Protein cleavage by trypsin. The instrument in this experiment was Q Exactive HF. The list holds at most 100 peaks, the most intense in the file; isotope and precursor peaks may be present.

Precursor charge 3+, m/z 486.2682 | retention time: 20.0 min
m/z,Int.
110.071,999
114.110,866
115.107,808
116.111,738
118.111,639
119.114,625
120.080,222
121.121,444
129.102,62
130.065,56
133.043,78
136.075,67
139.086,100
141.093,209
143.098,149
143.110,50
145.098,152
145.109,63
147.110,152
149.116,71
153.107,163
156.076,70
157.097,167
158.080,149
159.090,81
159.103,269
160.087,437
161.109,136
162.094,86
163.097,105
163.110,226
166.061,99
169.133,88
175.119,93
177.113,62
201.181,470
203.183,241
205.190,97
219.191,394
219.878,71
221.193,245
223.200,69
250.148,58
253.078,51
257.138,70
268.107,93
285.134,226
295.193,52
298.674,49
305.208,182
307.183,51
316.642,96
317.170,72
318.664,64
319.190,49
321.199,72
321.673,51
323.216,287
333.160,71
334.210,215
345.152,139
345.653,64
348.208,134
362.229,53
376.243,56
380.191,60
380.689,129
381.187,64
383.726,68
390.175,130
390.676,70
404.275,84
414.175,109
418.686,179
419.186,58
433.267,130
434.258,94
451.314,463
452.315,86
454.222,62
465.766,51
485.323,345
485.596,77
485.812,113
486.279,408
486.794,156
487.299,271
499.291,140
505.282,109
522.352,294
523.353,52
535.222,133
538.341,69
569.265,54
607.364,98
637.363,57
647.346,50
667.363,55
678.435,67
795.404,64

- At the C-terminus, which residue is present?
  K (lysine).

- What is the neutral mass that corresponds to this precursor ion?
  By the relation M = (m/z − 1.00728) × 3, M is 1455.783 Da.

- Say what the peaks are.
  y1 451.31
y2 522.35
y4 678.44
y6++ 465.77
b2 285.13
b3 414.18
b6++ 390.18
b7++ 418.69
a2 257.14
int. HEI 380.19
immonium H 110.07
tag ion 305.21
reporter ion 114.11
reporter ion 115.11
reporter ion 116.11
reporter ion 118.11
reporter ion 119.11
reporter ion 121.12
b6++ isotope 390.68
b7++ isotope 419.19
y1 isotope 452.32
y2 isotope 523.35

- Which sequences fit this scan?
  {"FHEIHDGVAK[iTRAQ8plex]": "confident, 99%"}

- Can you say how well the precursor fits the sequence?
  Using the theoretical m/z of 486.2665, one obtains an error of +3.5 ppm.

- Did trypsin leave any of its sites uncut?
  No missed sites.

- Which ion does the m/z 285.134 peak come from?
  m/z 285.134 represents b2, namely the first 2 residues (FH), charge 1+.

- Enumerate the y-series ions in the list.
  y1, y2, y4 and y6.